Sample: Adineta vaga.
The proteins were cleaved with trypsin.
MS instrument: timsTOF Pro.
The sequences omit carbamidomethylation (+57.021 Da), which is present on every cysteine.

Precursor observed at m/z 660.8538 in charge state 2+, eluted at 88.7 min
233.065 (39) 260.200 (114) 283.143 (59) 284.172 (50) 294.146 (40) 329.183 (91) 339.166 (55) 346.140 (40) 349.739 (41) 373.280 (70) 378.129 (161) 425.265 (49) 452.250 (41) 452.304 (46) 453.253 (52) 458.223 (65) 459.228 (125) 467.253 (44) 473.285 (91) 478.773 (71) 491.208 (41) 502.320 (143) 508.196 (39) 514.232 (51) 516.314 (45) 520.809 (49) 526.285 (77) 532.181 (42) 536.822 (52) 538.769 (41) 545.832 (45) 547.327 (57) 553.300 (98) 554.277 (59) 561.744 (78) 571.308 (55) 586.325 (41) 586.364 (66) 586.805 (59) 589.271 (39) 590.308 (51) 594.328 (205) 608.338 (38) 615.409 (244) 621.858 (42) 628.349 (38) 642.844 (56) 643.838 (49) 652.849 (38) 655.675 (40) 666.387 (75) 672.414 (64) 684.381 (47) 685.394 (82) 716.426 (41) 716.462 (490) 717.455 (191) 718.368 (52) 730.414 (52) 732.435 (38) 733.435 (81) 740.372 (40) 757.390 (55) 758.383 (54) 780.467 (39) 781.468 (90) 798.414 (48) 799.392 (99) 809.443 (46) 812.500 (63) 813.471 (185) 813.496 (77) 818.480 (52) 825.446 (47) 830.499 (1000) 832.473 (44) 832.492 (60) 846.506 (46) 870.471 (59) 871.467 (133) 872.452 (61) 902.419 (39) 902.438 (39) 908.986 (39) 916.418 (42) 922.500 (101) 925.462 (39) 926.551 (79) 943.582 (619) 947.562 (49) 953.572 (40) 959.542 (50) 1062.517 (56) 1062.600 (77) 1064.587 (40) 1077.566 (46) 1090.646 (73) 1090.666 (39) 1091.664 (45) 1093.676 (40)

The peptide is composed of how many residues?
It has 11 residues.

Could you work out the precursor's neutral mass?
From (m/z − 1.00728) × 2 we get 1319.693 Da.

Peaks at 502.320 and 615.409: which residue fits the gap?
The step is 113.089; leucine or isoleucine (L/I) has residue mass 113.084 and matches it.

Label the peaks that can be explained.
y2 +LK 260.200, y3 +I 373.280, y4 +E 502.320, y5 +L 615.409, y6 +T 716.462, y7 +N 830.499, y8 +L 943.582, y9 +F 1090.646, y9²⁺ 545.832, b3 +DDF 378.129, b4 +L 491.208, y7-H2O 812.500, y7-NH3 813.471, y8-NH3 926.551, y9-H2O²⁺ 536.822, y10-H2O²⁺ 594.328, int LNT 329.183, int NTLE 458.223

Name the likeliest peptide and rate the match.
DDFLNTLEILK, confident, 99%